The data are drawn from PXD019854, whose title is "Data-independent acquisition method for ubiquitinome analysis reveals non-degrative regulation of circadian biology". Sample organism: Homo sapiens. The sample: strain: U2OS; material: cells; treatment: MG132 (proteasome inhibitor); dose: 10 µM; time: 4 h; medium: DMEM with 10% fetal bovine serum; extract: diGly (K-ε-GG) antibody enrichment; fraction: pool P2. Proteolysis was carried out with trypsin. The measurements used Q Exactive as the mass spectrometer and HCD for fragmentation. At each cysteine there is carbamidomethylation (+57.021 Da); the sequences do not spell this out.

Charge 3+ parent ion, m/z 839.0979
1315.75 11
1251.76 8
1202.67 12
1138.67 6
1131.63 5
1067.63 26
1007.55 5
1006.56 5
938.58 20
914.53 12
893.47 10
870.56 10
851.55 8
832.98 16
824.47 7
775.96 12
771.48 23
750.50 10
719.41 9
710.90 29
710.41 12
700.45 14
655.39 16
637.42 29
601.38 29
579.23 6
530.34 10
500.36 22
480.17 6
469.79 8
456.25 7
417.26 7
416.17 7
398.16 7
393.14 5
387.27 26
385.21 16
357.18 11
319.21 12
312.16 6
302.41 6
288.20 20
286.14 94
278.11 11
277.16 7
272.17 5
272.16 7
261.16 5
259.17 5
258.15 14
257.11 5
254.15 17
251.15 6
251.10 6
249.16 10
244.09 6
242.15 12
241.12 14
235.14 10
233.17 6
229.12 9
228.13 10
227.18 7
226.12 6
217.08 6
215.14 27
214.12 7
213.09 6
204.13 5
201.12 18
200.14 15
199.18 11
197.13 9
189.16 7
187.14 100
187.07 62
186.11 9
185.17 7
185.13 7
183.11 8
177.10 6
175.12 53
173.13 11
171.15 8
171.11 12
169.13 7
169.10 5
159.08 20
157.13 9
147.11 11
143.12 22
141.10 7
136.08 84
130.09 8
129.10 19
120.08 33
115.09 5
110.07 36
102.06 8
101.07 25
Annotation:
y1 175.12
y2 417.26
y3 530.34
y4 601.38
y5 700.45
y6 771.48
y7 870.56
y9 1131.63
y10 1202.67
y11 1315.75
b2 187.07
b3 286.14
b4 385.21
b5 456.25
y9-CH4SO 1067.63
y10-CH4SO 1138.67
y11-CH4SO 1251.76
a2 159.08
a3 258.15
int AVA 242.15
Q immonium 101.07
E immonium 102.06
Candidates, best first:
#1 DAVVASEDQEGVIANM(+15.99)VAVALK(+114.04)R (near certain)
Modifications: oxidation on M16 and a diglycine remnant of ubiquitin on K22 | Precursor error: -1.2 ppm | Backbone bonds with an ion: 14 of 22 | Protein's organism: Homo sapiens